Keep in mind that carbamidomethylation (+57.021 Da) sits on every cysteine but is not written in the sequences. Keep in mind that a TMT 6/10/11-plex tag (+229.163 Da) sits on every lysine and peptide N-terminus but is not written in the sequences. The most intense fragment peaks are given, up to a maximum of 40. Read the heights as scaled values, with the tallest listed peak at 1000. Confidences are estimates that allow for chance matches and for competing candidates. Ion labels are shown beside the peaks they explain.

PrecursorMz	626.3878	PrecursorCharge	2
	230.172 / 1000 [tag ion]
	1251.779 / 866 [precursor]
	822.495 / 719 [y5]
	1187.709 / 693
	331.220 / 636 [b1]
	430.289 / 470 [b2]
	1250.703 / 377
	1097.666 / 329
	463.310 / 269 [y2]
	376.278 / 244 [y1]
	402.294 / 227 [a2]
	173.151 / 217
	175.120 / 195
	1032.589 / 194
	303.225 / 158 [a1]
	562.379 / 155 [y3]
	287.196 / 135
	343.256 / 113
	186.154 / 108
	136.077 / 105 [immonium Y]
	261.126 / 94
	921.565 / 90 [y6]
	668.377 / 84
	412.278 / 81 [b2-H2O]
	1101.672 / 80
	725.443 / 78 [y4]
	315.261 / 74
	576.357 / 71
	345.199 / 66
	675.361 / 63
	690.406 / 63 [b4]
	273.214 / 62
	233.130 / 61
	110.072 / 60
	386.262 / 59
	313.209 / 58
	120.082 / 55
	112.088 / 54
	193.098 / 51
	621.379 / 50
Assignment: TVPYVSK (confidence 99%)
Modifications: only the fixed ones
Error: -2.4 ppm
Explained intensity: 60%
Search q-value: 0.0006
Observed mass: 1250.761 Da
Stretches of unproven order: none

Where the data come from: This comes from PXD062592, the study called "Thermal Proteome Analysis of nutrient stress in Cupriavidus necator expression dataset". The biological source of the sample is Cupriavidus necator H16. Proteolysis was carried out with trypsin. Mass spectrometer: Q Exactive. Fragment peaks have been charge-reduced to 1+ wherever their charge could be determined.